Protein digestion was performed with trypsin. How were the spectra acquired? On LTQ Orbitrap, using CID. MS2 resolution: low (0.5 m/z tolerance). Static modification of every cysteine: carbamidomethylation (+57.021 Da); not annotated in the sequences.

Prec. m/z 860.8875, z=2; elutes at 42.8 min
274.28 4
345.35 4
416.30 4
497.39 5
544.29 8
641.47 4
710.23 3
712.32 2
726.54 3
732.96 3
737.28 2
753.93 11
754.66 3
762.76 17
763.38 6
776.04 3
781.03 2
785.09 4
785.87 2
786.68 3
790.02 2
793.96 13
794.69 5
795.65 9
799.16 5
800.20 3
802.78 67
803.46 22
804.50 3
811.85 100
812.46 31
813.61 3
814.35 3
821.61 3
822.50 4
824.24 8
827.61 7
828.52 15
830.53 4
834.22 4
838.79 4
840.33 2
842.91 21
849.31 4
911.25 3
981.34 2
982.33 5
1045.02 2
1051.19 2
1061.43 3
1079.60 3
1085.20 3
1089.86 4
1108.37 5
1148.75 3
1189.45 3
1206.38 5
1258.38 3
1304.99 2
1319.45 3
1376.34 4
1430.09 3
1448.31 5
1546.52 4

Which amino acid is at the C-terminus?
R, that is, arginine.

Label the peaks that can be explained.
274.28 [y_2] | 416.30 [y_4] | 497.39 [b_6-H2O] | 544.29 [y_5] | 712.32 [b_9-H3PO4] | 726.54 [y_7-H3PO4] | 795.65 [y_16-H2O²⁺ or y_16-NH3²⁺] | 799.16 [b_10-H3PO4] | 800.20 [b_10-H3PO4 isotope] | 811.85 [precursor-H3PO4²⁺] | 824.24 [y_7] | 911.25 [y_8] | 982.33 [y_9] | 1079.60 [b_12-H3PO4] | 1108.37 [y_11-H3PO4] | 1189.45 [y_11-NH3] | 1206.38 [y_11] | 1319.45 [y_12] | 1546.52 [b_16]

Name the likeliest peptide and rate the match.
LGSSGLGS[+79.9663]ASS[+79.9663]IQAAVR (confidence 0.90); or LGSSGLGS[+79.9663]AS[+79.9663]SIQAAVR (confidence 0.05)
The peaks do not settle the modification site.

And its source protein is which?
E3 ubiquitin-protein ligase HUWE1 (Huwe1, Q7TMY8), residues 3751 to 3767.